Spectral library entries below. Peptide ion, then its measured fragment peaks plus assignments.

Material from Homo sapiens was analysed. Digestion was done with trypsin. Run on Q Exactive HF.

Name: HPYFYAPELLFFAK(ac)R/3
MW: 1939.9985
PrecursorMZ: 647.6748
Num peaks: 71
136.075 49 imm(Y)
147.113 18
156.077 8
159.092 17
159.113 8
162.091 10
169.097 8 AP internal
173.128 17
175.119 46 y1
191.118 7 FA-CO internal
199.108 11 PE-CO internal
199.180 12 LL-CO internal
201.123 15
219.113 9 FA internal
227.102 42 PE internal
227.176 10 LL internal
231.113 8
233.127 7
233.165 11 LF-CO internal
235.118 25 b2
242.150 7 AK(ac) internal
249.121 8
261.160 9 LF internal
267.148 8
275.174 15
283.142 9
328.200 8 y2-NH3
340.188 11 PEL internal
345.225 8 y2
359.204 17
380.172 13 b3-H2O
408.190 9 PYF internal
416.260 28 y3
417.257 11
430.698 7
458.255 6
502.825 6
515.290 15
521.316 8
545.246 8 b4
563.329 71 y4
602.331 31
603.323 9
642.287 8 PYFYA internal
662.318 15
696.347 7
710.397 100 y5
712.391 8
722.816 7
730.380 24
761.340 16 b6-H2O
762.334 8
779.343 43 b6
780.357 20
809.443 8
810.394 11
816.403 10
817.438 7
823.474 22 y6
856.475 7
881.437 14
913.477 11
936.552 13 y7
937.532 7
964.510 8
977.456 11
987.434 13 b8-H2O
992.546 11
994.523 10
1005.446 40 b8
1118.529 23 b9
Reliability: 90%